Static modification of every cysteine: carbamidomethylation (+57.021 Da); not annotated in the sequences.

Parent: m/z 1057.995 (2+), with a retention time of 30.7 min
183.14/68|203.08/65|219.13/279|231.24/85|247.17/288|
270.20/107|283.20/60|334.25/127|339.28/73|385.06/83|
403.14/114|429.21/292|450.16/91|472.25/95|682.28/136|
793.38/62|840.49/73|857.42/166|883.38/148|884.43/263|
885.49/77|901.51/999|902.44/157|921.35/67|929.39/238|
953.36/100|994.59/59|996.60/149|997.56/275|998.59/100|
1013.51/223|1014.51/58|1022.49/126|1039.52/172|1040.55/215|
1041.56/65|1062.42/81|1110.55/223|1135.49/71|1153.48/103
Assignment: M(ox)VSSLPSTADPSHQTMPANK
Probability: 90%
Other candidates: nothing close
PTMs: oxidation on M1 | Chemical formula: C87H143N25O32S2 | Calculated mass: 2113.9772 Da | From protein: SPATS2-like protein (SPATS2L, Q9NUQ6) | Organism: Homo sapiens
Marked peaks:
219.13 a2
247.17 b2
334.25 b3
403.14 b4-H2O
429.21 y4
1013.51 y9
1014.51 y9 isotope
1110.55 y10

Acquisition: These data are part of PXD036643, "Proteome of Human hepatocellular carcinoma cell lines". The biological source of the sample is Homo sapiens. Experimental condition: run type: fraction series; strain: HCCLM3; material: cultured cells; health: hepatocellular carcinoma; medium: DMEM with 10% fetal bovine serum; extract: whole-cell lysate tryptic peptides, high-pH reversed-phase fractionated; fraction: 4. The protease used was trypsin. The mass spectrometer used was Q Exactive HF, with HCD as the fragmentation method. Fragment m/z values are accurate only to about 0.5.